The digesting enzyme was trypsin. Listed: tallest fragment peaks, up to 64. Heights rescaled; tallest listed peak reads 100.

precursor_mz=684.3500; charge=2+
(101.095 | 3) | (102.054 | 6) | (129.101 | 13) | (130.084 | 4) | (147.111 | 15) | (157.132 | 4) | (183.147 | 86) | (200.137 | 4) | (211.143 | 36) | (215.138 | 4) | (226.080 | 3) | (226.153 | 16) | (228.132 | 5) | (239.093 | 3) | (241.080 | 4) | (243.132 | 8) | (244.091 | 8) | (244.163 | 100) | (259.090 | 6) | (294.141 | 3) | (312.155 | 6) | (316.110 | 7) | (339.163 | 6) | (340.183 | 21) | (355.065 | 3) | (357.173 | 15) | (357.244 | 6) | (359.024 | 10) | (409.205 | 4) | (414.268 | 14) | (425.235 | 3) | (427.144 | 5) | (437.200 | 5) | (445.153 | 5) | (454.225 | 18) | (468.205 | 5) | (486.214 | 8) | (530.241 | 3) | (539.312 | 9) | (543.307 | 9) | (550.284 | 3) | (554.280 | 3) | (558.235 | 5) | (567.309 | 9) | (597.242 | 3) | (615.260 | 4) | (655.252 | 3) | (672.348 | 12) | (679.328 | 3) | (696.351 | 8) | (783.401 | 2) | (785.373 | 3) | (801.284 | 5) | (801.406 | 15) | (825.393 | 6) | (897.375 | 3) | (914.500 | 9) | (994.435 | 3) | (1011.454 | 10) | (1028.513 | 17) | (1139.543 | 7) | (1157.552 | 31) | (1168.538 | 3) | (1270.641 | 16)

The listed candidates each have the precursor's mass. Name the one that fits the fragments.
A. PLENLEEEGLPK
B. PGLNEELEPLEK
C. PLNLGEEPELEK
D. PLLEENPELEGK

Answer: A
Totals of matched b and y ions: 16 for A, 2 for B, 4 for C and 6 for D.

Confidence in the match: confident
Annotation: y2 244.163, a2 183.147, b2 211.143, y10 1157.552, b3 340.183, b4 454.225, y9 1028.513, y11 1270.641, y2-18 226.153, y1 147.111, int LEN 357.173, y4 414.268, y1-18 129.101, y6 672.348, b9 1011.454, y5 543.307, a5 539.312, b5 567.309, int LE 243.132, b6 696.351, int ENLE 486.214, int EN 244.091, int EEG 316.110, y10-18 1139.543, y3 357.244, int EE 259.090, int LEN-18 339.163, b7 825.393, immonium E 102.054, int NL 228.132, b4-17 437.200, int EEEG 445.153, int EE-18 241.080, int LE-28 215.138, int NL-28 200.137, y1-17 130.084, b9-17 994.435, b6-17 679.328, b5-17 550.284, int EN-18 226.080